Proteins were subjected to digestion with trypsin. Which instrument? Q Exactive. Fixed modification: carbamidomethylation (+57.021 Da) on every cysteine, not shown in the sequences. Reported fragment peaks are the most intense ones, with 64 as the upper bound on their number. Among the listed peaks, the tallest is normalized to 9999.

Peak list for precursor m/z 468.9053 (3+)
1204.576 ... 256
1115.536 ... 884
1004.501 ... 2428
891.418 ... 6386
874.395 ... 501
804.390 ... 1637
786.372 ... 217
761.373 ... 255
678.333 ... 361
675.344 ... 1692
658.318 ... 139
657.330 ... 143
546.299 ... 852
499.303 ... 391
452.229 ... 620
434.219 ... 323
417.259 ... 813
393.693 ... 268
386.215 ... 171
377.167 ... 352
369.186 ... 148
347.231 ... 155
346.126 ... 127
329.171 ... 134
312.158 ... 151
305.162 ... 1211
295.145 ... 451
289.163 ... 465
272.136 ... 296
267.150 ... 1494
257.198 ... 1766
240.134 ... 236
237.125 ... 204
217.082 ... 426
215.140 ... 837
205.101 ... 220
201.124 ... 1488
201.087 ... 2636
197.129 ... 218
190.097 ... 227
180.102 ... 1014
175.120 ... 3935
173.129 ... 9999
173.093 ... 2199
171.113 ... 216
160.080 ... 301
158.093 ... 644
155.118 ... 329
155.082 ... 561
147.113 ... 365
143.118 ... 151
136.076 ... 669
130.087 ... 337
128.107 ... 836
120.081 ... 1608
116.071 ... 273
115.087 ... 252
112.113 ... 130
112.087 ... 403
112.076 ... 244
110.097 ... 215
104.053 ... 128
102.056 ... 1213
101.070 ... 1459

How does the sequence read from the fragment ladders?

Given a precursor m/z of 468.9053 and a charge of 3+, the neutral mass equals 1403.694 Da.

For the y series, read from the C-terminus and start from water plus a proton (19.018):
y1 175.120: +156.102 = R
y2 289.163: +114.043 = N
y3 417.259: +128.096 = K
y4 546.299: +129.040 = E
y5 675.344: +129.045 = E
y6 804.390: +129.046 = E
y7 891.418: +87.028 = S
y8 1004.501: +113.083 = L/I
y10 1204.576: +200.075 = tentatively A + E, order unknown
What is left from the last y ion to MH+: 200.13 = tentatively L/I + S, or T + V, order unknown

Sequence with mass gaps: (200.13 Da)(200.075 Da)LSEEEKNR. Read L as L or I.

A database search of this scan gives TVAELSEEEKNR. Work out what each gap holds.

200.13: TV, 200.116 by calculation
200.075: AE, 200.080 by calculation
The peptide's calculated mass is 1403.689 Da.

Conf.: 0.99
Fragment annotation:
  102.056 Imm-E
  112.087 Imm-R-NH3
  143.118 internal VA-CO
  158.093 y1-NH3
  171.113 internal VA
  173.093 internal AE-CO
  173.129 a2
  175.120 y1
  201.087 internal AE
  201.124 b2
  217.082 internal SE
  272.136 y2-NH3
  289.163 y2
  329.171 y5-H2O 2+
  346.126 internal SEE
  393.693 y6-H2O 2+
  417.259 y3
  546.299 y4
  657.330 y5-H2O
  658.318 y5-NH3
  675.344 y5
  786.372 y6-H2O
  804.390 y6
  874.395 y7-NH3
  891.418 y7
  1004.501 y8
  1115.536 y9-H2O
  1204.576 y10